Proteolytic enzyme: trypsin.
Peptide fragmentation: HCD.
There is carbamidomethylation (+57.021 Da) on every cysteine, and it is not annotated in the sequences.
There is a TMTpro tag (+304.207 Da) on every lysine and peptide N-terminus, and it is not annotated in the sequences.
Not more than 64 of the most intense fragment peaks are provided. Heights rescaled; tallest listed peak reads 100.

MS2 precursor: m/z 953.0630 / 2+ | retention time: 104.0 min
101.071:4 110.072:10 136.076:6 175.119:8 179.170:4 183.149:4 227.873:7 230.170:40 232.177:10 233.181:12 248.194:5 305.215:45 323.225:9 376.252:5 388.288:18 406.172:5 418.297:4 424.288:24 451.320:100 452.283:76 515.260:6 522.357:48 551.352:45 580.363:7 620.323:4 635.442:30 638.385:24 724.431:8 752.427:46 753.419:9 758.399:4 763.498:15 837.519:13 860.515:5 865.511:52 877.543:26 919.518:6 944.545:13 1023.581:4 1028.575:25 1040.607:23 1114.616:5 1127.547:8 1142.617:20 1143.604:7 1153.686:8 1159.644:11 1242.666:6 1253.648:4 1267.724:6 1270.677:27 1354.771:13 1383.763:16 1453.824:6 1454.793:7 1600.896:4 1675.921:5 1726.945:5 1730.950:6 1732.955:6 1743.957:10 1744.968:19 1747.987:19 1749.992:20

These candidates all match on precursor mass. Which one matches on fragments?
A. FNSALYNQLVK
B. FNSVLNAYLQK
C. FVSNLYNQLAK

C, which is FVSNLYNQLAK.

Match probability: 0.99
Fragment annotation: [(451.320, "y1"), (452.283, "b1"), (865.511, "b5"), (522.357, "y2"), (752.427, "b4"), (551.352, "b2"), (305.215, "whole tag"), (635.442, "y3"), (1270.677, "b8"), (877.543, "y5"), (1028.575, "b6"), (424.288, "a1"), (638.385, "b3"), (1040.607, "y6"), (1142.617, "b7"), (1383.763, "b9"), (763.498, "y4"), (837.519, "a5"), (944.545, "parent-NH3++"), (1354.771, "y9"), (1153.686, "y7"), (724.431, "a4"), (1454.793, "b10"), (1267.724, "y8"), (136.076, "imm. Y"), (1453.824, "y10"), (860.515, "y5-NH3"), (1114.616, "a7"), (406.172, "int(YNQ)"), (1253.648, "b8-NH3"), (1023.581, "y6-NH3"), (101.071, "imm. Q")]